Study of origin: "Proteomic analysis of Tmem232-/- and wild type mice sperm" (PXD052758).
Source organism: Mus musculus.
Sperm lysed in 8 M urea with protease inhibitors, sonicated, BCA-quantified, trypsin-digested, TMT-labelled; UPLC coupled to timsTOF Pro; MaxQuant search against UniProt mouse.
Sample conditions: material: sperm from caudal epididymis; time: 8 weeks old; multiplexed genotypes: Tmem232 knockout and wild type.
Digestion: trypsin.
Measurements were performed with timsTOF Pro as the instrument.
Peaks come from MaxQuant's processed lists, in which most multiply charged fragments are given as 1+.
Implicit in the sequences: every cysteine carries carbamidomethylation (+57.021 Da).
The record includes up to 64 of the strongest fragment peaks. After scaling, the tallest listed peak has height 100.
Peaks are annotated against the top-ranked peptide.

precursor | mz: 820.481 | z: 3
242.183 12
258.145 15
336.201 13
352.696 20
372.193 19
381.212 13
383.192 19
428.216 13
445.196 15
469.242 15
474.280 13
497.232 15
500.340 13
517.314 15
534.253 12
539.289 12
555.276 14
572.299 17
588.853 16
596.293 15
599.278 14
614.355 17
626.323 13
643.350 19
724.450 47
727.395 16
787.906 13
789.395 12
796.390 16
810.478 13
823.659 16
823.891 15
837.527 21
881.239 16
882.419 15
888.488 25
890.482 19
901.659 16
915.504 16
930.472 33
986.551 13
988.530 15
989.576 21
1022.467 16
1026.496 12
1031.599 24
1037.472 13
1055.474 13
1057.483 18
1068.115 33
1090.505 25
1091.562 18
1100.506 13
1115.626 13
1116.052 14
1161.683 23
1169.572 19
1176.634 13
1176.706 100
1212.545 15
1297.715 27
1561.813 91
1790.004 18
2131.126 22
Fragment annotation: 724.450 = y6; 837.527 = y7; 1176.706 = y10; 588.853 = y10++; 810.478 = y14++; 1031.599 = y18++; 727.395 = b7; 381.212 = b4-NH3; 596.293 = b6-H2O; 258.145 = VAS internal
Best match: LNVASELIQTTIPLELPQVKPR
ID confidence: 0.90
Mods: none
Monoisotopic mass: 2458.4159 Da
Intensity explained: 22%
Bonds covered: 6 of 21
Protein: Cell death regulator Aven (Aven, Q9D9K3)
Location: 184-205
Protein's organism: Mus musculus
Order taken from the database: L1-A4, S5-L7, Q9-I12, P13-E15, P17-R22